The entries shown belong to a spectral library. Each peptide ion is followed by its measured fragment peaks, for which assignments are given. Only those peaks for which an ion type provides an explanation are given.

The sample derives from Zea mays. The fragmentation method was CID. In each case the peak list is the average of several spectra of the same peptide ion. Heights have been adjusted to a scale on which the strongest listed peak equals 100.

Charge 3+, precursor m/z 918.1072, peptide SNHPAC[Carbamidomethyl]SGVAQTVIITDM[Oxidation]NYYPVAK
[414.2636,100.0%] (y4)
[555.2351,28.7%] (b11^2)
[577.3260,37.8%] (y5)
[596.7522,49.6%] (b12-H2O^2)
[605.7562,47.1%] (b12^2)
[646.2854,42.8%] (b13-H2O^2)
[646.7899,44.2%] (b13-NH3^2)
[655.2919,56.1%] (b13^2)
[665.8118,44.8%] (y11^2)
[667.2455,5.3%] (b6)
[703.3232,16.9%] (b14-NH3^2)
[711.8345,64.4%] (b14^2)
[722.3545,22.2%] (y12^2)
[740.3918,20.0%] (y6)
[754.2961,10.7%] (b7)
[759.3651,12.7%] (b15-H2O^2)
[759.8601,13.3%] (b15-NH3^2)
[760.3679,20.7%] (b15-NH3^2 iso1)
[768.3788,48.2%] (b15^2)
[818.9022,19.9%] (b16^2)
[819.4000,23.2%] (b16^2 iso1)
[910.3728,26.4%] (b9)
[912.0954,17.2%] (parent-H2O^3)
[981.4218,6.4%] (b10)
[1001.4572,17.5%] (y8)
[1088.4803,15.1%] (b20^2)
[1109.4794,8.9%] (b11)
[1116.4803,19.6%] (y9)
[1161.0138,12.1%] (b21-H2O^2)
[1170.0129,38.2%] (b21^2)
[1217.5322,38.1%] (y10)
[1268.0925,12.2%] (b23^2)
[1309.5779,4.4%] (b13)
[1330.6267,11.0%] (y11)
[1379.7111,4.6%] (y12-CH4SO)
[1422.6735,9.2%] (b14)
Reliability: high, 99%